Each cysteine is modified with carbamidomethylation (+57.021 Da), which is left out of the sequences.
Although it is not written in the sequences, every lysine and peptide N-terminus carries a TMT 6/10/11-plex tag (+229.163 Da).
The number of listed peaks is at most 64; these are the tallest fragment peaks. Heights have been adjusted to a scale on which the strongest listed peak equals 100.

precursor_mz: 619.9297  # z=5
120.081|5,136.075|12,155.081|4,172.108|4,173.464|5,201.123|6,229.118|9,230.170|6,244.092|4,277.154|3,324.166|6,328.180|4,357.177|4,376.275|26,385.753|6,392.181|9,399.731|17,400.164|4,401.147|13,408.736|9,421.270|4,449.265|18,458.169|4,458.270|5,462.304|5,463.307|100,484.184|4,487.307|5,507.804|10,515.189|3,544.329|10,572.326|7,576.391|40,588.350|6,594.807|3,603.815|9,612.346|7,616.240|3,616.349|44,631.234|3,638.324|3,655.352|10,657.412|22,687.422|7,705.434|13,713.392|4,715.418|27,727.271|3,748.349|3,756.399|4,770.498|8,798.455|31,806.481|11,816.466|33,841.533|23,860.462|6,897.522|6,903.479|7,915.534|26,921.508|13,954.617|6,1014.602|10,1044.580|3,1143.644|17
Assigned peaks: y1 +K 376.28 | y2 +S 463.31 | y3 +I 576.39 | y4 +E 705.43 | y5 +T 806.48 | y6 +D 921.51 | y9^2 +PGM 603.82 | b3 +LGS 487.31 | b4 +E 616.35 | b5 +V 715.42 | b6 +T 816.47 | b7 +V 915.53 | b8 +V 1014.60 | b9 +E 1143.64 | y4-18 687.42 | y9-18^2 594.81 | b6-18 798.46 | b7-18 897.52 | GP internal 155.08 | VT internal 201.12 | EV internal 229.12 | DQ internal 244.09 | YL internal 277.15 | LDQ internal 357.18 | VEY internal 392.18 | PGMD internal 401.15 | PGMDTE internal 631.23 | Imm-Y 136.08 | cleaved tag 230.17
Candidate sequences:
- LGSEVTVVEYLDQIGGPGMDTEISK (prob. 99%)
Mods: only the fixed ones
Calculated mass: 3094.6150 Da
Bond coverage: 14 of 24
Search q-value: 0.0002
Protein match: Dihydrolipoamide dehydrogenase (CTHT_0048590, G0SB20)
Taxon: Chaetomium thermophilum
Residues whose order the peaks leave open: L1-S3, Y10-G16, P17-M19

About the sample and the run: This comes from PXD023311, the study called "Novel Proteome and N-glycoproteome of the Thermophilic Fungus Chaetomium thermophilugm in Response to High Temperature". Origin (species): Thermochaetoides thermophila. Conditions of this sample: strain: CGMCC 3.17990; material: mycelium; medium: CCM medium; time: 3 days growth; temperature: 30, 50 and 55 °C mixed in one TMT set; fraction: 15. Proteolysis: trypsin. MS instrument: Q Exactive Plus | fragmentation: HCD.